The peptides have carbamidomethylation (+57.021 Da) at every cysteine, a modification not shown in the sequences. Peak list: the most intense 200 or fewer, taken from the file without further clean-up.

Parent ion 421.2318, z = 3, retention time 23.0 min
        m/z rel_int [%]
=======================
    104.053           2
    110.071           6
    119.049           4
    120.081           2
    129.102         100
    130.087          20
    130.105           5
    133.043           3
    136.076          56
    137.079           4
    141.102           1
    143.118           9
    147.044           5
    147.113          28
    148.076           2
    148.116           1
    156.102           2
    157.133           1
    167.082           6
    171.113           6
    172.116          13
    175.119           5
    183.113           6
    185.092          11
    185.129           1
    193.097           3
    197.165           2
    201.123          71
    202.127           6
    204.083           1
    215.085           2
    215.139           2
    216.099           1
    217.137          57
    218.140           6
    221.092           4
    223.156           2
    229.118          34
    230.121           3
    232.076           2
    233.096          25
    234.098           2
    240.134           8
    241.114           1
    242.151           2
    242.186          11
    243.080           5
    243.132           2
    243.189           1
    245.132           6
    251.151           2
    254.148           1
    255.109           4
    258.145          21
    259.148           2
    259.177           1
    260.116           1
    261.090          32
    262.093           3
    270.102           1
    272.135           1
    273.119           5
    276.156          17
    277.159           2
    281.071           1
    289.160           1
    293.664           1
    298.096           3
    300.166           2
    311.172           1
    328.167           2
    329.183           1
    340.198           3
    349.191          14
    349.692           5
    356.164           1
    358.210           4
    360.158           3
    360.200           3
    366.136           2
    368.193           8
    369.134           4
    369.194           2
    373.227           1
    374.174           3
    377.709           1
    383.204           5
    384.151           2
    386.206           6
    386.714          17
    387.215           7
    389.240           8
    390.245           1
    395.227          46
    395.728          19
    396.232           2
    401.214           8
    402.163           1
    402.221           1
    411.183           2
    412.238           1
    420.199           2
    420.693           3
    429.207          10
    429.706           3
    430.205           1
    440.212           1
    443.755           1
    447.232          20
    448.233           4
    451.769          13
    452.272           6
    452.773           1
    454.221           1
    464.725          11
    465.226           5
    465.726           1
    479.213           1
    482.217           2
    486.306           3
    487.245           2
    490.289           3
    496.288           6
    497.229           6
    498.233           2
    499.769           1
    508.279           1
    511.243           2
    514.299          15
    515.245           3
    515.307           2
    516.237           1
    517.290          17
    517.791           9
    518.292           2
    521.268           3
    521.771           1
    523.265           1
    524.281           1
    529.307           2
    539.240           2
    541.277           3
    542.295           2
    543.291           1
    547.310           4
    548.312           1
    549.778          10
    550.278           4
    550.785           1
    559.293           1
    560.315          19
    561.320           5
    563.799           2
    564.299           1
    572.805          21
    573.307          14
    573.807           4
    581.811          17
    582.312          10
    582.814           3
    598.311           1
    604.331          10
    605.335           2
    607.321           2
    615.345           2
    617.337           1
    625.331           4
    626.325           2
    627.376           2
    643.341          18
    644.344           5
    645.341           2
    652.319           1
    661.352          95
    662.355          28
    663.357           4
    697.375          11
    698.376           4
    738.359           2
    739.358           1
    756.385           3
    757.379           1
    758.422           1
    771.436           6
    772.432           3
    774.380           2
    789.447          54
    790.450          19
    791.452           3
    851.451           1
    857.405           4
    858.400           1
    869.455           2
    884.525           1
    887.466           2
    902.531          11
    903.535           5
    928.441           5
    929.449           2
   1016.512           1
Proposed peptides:
  VEMIKGGGTLEK - confident, 99%
Chemical formula: C54H96N14O18S
Precursor mass error: -1.0 ppm
Residues the ladder does not order: none
Assignments:
147.113: y(1)+
276.156: y(2)+
389.240: y(3)+
490.289: y(4)+
547.310: y(5)+
604.331: y(6)+
661.352: y(7)+
789.447: y(8)+
395.227: y(8)++
902.531: y(9)+
451.769: y(9)++
517.290: y(10)++
581.811: y(11)++
229.118: b(2)+
360.158: b(3)+
129.102: y(1)-H2O+
130.087: y(1)-NH3+
258.145: y(2)-H2O+
293.664: y(6)-H2O++
643.341: y(7)-H2O+
771.436: y(8)-H2O+
386.714: y(8)-NH3++
884.525: y(9)-H2O+
508.279: y(10)-H2O++
572.805: y(11)-H2O++
697.375: b(7)-H2O+
349.191: b(7)-H2O++
549.778: b(11)-NH3++
201.123: a(2)+
215.139: int TL
216.099: int GGT
217.137: int MI-CO
233.096: int EM-CO
242.186: int IK
243.080: int EM-H2O
245.132: int MI
261.090: int EM
273.119: int GGGT
300.166: int KGGG
329.183: int GGTL
356.164: int EMI-H2O
373.227: int MIK
374.174: int EMI
104.053: immonium M
130.105: y(1)-H2O+ isotope
148.116: y(1)+ isotope
202.127: a(2)+ isotope
218.140: int MI-CO isotope
230.121: b(2)+ isotope
234.098: int EM-CO isotope
243.189: int IK isotope
259.148: y(2)-H2O+ isotope
262.093: int EM isotope
277.159: y(2)+ isotope
349.692: b(7)-H2O++ isotope
387.215: y(8)-NH3++ isotope
390.245: y(3)+ isotope
395.728: y(8)++ isotope
396.232: y(8)++ 2nd isotope
452.272: y(9)++ isotope
452.773: y(9)++ 2nd isotope
517.791: y(10)++ isotope
518.292: y(10)++ 2nd isotope
548.312: y(5)+ isotope
550.278: b(11)-NH3++ isotope
550.785: b(11)-NH3++ 2nd isotope
573.307: y(11)-H2O++ isotope
573.807: y(11)-H2O++ 2nd isotope
582.312: y(11)++ isotope
582.814: y(11)++ 2nd isotope
605.335: y(6)+ isotope
644.344: y(7)-H2O+ isotope
645.341: y(7)-H2O+ 2nd isotope
662.355: y(7)+ isotope
663.357: y(7)+ 2nd isotope
698.376: b(7)-H2O+ isotope
772.432: y(8)-H2O+ isotope
790.450: y(8)+ isotope
791.452: y(8)+ 2nd isotope
903.535: y(9)+ isotope

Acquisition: Which fragmentation method? HCD. The peptides are synthetic standards.